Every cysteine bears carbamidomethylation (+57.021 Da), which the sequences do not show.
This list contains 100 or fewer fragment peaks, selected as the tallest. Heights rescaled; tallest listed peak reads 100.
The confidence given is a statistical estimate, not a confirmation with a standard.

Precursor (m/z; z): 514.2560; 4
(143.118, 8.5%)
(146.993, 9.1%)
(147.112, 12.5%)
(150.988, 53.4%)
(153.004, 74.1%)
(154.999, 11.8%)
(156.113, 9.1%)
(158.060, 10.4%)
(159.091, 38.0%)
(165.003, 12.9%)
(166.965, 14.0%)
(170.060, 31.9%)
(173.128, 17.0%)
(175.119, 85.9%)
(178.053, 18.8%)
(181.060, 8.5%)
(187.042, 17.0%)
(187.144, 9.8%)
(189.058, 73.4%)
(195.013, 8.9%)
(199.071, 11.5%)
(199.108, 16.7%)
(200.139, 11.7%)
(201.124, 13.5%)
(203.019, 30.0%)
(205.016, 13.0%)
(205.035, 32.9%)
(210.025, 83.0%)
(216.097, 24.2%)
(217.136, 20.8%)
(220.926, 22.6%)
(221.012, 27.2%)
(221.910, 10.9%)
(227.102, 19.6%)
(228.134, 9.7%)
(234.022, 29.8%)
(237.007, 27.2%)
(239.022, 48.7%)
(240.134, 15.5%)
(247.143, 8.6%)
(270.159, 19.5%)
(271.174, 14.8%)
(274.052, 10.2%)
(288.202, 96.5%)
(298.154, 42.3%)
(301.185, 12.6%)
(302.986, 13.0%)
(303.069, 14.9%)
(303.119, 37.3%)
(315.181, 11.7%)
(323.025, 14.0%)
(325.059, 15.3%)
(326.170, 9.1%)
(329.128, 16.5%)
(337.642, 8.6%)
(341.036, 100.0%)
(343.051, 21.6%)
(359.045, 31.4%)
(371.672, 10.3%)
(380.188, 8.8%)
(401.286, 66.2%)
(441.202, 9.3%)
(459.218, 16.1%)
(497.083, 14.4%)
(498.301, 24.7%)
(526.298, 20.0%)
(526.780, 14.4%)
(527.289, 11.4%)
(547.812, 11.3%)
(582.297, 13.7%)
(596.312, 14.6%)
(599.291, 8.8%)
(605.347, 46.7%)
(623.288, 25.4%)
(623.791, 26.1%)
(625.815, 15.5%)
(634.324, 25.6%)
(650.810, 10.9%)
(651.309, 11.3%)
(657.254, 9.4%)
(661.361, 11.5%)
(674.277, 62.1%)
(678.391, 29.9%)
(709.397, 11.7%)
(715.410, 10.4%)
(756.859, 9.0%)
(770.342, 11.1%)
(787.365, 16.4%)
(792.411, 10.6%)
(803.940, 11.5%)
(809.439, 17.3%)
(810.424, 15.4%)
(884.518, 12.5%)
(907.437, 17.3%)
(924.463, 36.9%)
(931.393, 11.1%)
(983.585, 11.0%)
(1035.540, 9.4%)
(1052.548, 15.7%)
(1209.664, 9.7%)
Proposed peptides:
1. WKDEDISQKDMYNIIR (99%)
Modified residues: none
Matched intensity: 35%
Protein: Holocytochrome c-type synthase (HCCS, P53701)
Protein positions: 137-152
Protein's organism: Homo sapiens
Measured neutral mass: 2052.995 Da
Marked peaks: [(288.202, "y2"), (175.119, "y1"), (401.286, "y3"), (674.277, "b5"), (298.154, "b2-NH3"), (159.091, "imm. W"), (924.463, "y7"), (678.391, "y5"), (623.791, "b10++ M+1"), (634.324, "y10++"), (623.288, "b10++"), (498.301, "y4-NH3"), (907.437, "y7-NH3"), (809.439, "y6"), (329.128, "b5-NH3++"), (787.365, "b6"), (459.218, "internal-SQKD"), (1052.548, "y8"), (625.815, "y10-NH3++"), (271.174, "y2-NH3"), (526.780, "y8++"), (582.297, "y9-NH3++"), (315.181, "b2"), (661.361, "y5-NH3"), (770.342, "b12++"), (792.411, "y6-NH3"), (657.254, "b5-NH3"), (337.642, "b5++")]

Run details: Species listed for the study: Homo sapiens and Mus musculus. The digestion used trypsin. Acquired on Q Exactive.